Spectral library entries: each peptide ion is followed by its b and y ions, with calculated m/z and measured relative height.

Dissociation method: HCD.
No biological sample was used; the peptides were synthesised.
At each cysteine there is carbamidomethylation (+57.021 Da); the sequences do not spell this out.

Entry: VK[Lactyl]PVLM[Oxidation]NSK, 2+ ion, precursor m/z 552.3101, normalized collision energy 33
147.113 20 y1
300.192 33 b2
348.188 10 y3
402.718 13 y7 2+
495.223 9 y4
502.776 6 y8 2+
608.307 16 y5
707.376 7 y6
804.428 100 y7

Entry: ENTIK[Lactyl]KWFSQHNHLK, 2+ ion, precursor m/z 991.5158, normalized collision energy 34
147.113 65 y1
244.093 21 b2
260.197 16 y2
345.140 100 b3
458.225 27 b4
972.515 10 b7
1722.835 8 b13

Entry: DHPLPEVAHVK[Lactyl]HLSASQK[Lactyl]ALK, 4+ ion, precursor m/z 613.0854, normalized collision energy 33
147.113 8 y1
253.093 100 b2
260.197 5 y2
331.234 6 y3
350.146 3 b3
373.724 1 y6 2+
409.243 1 y7 2+
463.230 7 b4
478.249 5 b12 3+
498.749 1 b9 2+
509.301 2 y9 2+
530.970 2 y13 3+
531.350 5 y4
544.955 2 b14 3+
554.649 1 y14 3+
560.283 1 b5
577.830 4 y10 2+
587.672 1 y15 3+
640.331 1 b17 3+
648.341 4 b11 2+
659.409 3 y5
663.037 28 y17 3+
677.888 2 y11 2+
689.325 6 b6
700.732 2 y18 3+
707.036 1 b18 3+
716.870 7 b12 2+
727.422 5 y12 2+
733.083 3 y19 3+
746.441 14 y6
773.412 1 b13 2+
788.394 2 b7
795.952 10 y13 2+
817.478 16 y7
831.470 6 y14 2+
852.447 1 b15 2+
859.431 3 b8
881.005 9 y15 2+
904.510 32 y8
945.526 4 y16 2+
959.992 3 b17 2+
994.052 50 y17 2+
996.490 1 b9
1017.594 9 y9
1050.594 1 y18 2+
1095.558 2 b10
1095.569 2 b19 2+
1154.653 6 y10
1295.674 2 b11
1354.769 5 y11
1453.837 2 y12
1590.896 1 y13

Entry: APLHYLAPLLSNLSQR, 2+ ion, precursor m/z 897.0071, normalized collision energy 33
169.097 10 b2
175.119 25 y1
282.181 5 b3
390.210 3 y3
419.240 26 b4
582.303 17 b5
695.388 23 b6
704.369 8 y6
756.420 3 y13 2+
766.425 13 b7
817.453 5 y7
1027.589 100 y9
1098.627 63 y10
1211.711 66 y11
1374.774 55 y12
1511.833 7 y13
1624.917 8 y14

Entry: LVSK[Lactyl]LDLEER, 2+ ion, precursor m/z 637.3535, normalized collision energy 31
175.119 23 y1
213.160 38 b2
300.192 4 b3
304.162 14 y2
331.161 1 y5 2+
433.204 9 y3
485.776 1 b8 2+
487.761 2 y7 2+
500.308 4 b4
531.277 9 y8 2+
546.288 28 y4
550.298 2 b9 2+
580.812 1 y9 2+
661.315 38 y5
728.419 1 b6
774.399 57 y6
841.503 1 b7
974.515 14 y7
1061.547 100 y8
1160.616 6 y9

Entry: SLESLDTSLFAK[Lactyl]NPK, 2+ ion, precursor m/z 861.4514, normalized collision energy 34
147.113 13 y1
201.123 100 b2
244.166 52 y2
330.166 33 b3
358.208 65 y3
417.198 23 b4
558.325 35 y4
629.362 45 y5
645.309 4 b6
746.357 8 b7
776.430 63 y6
889.514 33 y7
976.546 46 y8
1077.594 44 y9
1192.621 85 y10
1305.705 21 y11
1392.737 29 y12
1521.780 10 y13

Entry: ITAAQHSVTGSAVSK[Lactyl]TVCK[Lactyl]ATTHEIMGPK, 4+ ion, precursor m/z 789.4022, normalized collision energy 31
147.113 36 y1
215.139 53 b2
244.166 54 y2
271.143 11 y7 3+
273.159 100 y5 2+
286.176 5 b3
301.187 67 y3
406.210 8 y7 2+
432.228 89 y4
456.734 4 y8 2+
483.754 13 b10 2+
485.272 2 b5
507.258 1 y9 2+
527.270 30 b11 2+
542.776 2 y10 2+
545.312 26 y5
562.788 16 b12 2+
612.323 14 b13 2+
622.331 21 b6
624.316 17 b18 3+
642.834 55 y11 2+
655.839 2 b14 2+
674.354 13 y6
691.021 29 b19 3+
709.363 18 b7
730.370 49 y19 3+
808.431 45 b8
811.413 64 y7
822.908 6 y14 2+
909.479 24 b9
912.461 20 y8
922.966 7 y15 2+
933.465 1 y25 3+
1003.499 6 b28 3+
1013.508 87 y9
1016.016 5 y17 2+
1036.028 24 b19 2+
1053.532 27 b11
1071.547 8 b20 2+
1084.546 75 y10
1095.051 9 y19 2+
1124.569 53 b12
1174.085 3 y21 2+
1223.638 49 b13
1241.124 2 b23 2+
1284.662 12 y11
1310.670 5 b14